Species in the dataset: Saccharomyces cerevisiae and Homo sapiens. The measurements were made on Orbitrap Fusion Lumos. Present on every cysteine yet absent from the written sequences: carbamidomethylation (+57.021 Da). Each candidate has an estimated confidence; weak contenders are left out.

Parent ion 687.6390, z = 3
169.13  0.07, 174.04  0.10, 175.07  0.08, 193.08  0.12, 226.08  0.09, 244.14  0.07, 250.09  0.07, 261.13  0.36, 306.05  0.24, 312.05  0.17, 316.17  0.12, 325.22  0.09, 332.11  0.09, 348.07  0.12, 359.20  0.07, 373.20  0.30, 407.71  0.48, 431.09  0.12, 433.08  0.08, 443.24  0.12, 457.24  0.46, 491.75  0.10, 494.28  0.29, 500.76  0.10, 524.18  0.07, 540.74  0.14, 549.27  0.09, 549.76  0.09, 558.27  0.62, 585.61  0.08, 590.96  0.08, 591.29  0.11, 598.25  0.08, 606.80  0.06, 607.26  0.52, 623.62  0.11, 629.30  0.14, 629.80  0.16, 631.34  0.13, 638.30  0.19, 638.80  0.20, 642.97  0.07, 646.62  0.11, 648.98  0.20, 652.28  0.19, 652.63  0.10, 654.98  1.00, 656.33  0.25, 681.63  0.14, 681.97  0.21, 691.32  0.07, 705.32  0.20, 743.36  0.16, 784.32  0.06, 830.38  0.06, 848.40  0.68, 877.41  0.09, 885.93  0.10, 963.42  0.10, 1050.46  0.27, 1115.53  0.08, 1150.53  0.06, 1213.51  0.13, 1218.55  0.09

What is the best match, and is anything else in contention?
  SRLHHNS(ph)VSDPVKSEDSS: high

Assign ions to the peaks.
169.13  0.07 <none>, 174.04  0.10 <none>, 175.07  0.08 <y2-H2O+>, 193.08  0.12 <y2+>, 226.08  0.09 <none>, 244.14  0.07 <b2+>, 250.09  0.07 <none>, 261.13  0.36 <none>, 306.05  0.24 <none>, 312.05  0.17 <none>, 316.17  0.12 <b5++>, 325.22  0.09 <PVK internal>, 332.11  0.09 <SED internal>, 348.07  0.12 <none>, 359.20  0.07 <none>, 373.20  0.30 <b6++>, 407.71  0.48 <b7-H3PO4++>, 431.09  0.12 <none>, 433.08  0.08 <none>, 443.24  0.12 <none>, 457.24  0.46 <b8-H3PO4++>, 491.75  0.10 <none>, 494.28  0.29 <b4+>, 500.76  0.10 <b9-H3PO4++>, 524.18  0.07 <y5+>, 540.74  0.14 <b9-H2O++>, 549.27  0.09 <none>, 549.76  0.09 <none>, 558.27  0.62 <b10-H3PO4++>, 585.61  0.08 <none>, 590.96  0.08 <none>, 591.29  0.11 <none>, 598.25  0.08 <b10-H2O++>, 606.80  0.06 <b11-H3PO4++>, 607.26  0.52 <b10++>, 623.62  0.11 <none>, 629.30  0.14 <none>, 629.80  0.16 <none>, 631.34  0.13 <b5+>, 638.30  0.19 <none>, 638.80  0.20 <none>, 642.97  0.07 <none>, 646.62  0.11 <none>, 648.98  0.20 <none>, 652.28  0.19 <y6+>, 652.63  0.10 <none>, 654.98  1.00 <parent-H3PO4+++>, 656.33  0.25 <b12-H3PO4++>, 681.63  0.14 <parent-H2O+++>, 681.97  0.21 <parent-NH3+++>, 691.32  0.07 <none>, 705.32  0.20 <b12++>, 743.36  0.16 <none>, 784.32  0.06 <y14++>, 830.38  0.06 <y8-H2O+>, 848.40  0.68 <y8+>, 877.41  0.09 <b15++>, 885.93  0.10 <b16-H3PO4++>, 963.42  0.10 <y9+>, 1050.46  0.27 <y10+>, 1115.53  0.08 <b10-H3PO4+>, 1150.53  0.06 <none>, 1213.51  0.13 <b10+>, 1218.55  0.09 <y12-H3PO4+>

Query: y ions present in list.
y2, y5, y6, y8, y9, y10 and y14.

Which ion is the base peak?
The ion parent-H3PO4+++ gives the peak at m/z 654.98; it corresponds to the whole peptide after loss of phosphoric acid.